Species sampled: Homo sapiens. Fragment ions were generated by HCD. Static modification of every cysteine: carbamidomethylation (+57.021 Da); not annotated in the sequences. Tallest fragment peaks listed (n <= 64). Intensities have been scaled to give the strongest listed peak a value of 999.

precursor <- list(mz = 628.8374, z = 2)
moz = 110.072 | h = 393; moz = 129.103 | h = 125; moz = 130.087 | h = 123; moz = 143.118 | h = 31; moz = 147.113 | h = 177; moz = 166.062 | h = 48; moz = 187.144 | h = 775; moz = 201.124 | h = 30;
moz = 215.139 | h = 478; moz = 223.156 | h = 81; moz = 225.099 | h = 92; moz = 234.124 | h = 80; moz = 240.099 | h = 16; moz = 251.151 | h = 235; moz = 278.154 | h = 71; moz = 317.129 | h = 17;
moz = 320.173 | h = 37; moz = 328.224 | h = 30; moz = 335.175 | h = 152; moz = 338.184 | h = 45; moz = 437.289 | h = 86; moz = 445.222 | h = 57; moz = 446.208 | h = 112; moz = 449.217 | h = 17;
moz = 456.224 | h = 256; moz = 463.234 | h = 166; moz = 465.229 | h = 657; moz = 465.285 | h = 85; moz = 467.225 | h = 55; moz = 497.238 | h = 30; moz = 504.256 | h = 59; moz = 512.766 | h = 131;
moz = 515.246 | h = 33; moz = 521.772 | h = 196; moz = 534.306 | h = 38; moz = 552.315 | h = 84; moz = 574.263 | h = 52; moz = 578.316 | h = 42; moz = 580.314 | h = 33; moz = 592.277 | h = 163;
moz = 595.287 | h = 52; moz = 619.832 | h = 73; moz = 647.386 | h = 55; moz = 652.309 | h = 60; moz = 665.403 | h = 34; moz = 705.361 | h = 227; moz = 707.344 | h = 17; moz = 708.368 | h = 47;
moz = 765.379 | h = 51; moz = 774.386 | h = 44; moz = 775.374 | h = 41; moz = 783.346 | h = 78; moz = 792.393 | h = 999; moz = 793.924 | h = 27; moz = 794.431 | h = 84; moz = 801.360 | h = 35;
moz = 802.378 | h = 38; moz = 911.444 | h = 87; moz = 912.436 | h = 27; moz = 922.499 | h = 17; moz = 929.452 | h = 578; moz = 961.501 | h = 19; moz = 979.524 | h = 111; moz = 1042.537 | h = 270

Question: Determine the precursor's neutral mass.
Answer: 1255.660 Da, which is the difference m/z − 1.00728 multiplied by 2.

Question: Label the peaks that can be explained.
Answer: 110.072 imm H | 129.103 y1-18 | 130.087 y1-17 | 147.113 y1 | 187.144 a2 | 201.124 internal SL | 215.139 b2 | 223.156 internal LH-28 | 225.099 internal HS | 251.151 internal LH | 278.154 y2 | 317.129 internal QGM | 320.173 internal LHS-18 | 328.224 b3 | 335.175 y3 | 338.184 internal LHS | 437.289 a4 | 445.222 y4-18 | 446.208 y4-17 | 456.224 y8-18(2+) | 463.234 y4 | 465.229 y8(2+) | 465.285 b4 | 467.225 internal HSLE | 512.766 y9-18(2+) | 521.772 y9(2+) | 534.306 b5-18 | 552.315 b5 | 574.263 y5-18 | 578.316 y10(2+) | 592.277 y5 | 619.832 precursor-18(2+) | 647.386 b6-18 | 665.403 b6 | 705.361 y6 | 774.386 y7-18 | 775.374 y7-17 | 792.393 y7 | 911.444 y8-18 | 922.499 b8 | 929.452 y8 | 979.524 b9 | 1042.537 y9

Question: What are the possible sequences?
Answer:
1. TLLHSLEQGMK 0.99

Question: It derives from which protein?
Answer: E3 ubiquitin-protein ligase TRIM69 (TRIM69, Q86WT6), residues 275 to 285.